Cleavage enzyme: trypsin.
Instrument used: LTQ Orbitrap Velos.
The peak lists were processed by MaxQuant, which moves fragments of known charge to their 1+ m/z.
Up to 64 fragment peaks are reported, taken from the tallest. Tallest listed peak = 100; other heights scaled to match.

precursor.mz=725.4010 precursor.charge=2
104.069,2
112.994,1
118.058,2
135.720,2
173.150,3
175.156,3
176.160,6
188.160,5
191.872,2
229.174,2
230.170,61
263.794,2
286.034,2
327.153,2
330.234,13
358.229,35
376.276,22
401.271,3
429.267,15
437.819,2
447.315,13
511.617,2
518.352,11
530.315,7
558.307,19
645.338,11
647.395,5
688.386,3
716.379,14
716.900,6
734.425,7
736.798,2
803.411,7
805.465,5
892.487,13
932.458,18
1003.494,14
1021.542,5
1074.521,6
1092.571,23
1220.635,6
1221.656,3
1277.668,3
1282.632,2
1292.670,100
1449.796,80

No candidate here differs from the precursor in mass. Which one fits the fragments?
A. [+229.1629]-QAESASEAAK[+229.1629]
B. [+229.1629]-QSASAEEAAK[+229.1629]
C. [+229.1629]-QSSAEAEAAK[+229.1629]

Best fit: A

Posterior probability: 99%
Fragment annotation: 230.170 (tag ion), 330.234 (a1), 358.229 (b1), 376.276 (y1), 401.271 (a2), 429.267 (b2), 447.315 (y2), 518.352 (y3), 530.315 (a3), 558.307 (b3), 645.338 (b4), 647.395 (y4), 688.386 (a5), 716.379 (b5), 716.900 (precursor-NH3 2+), 734.425 (y5), 803.411 (b6), 805.465 (y6), 892.487 (y7), 932.458 (b7), 1003.494 (b8), 1021.542 (y8), 1074.521 (b9), 1092.571 (y9), 1449.796 (precursor)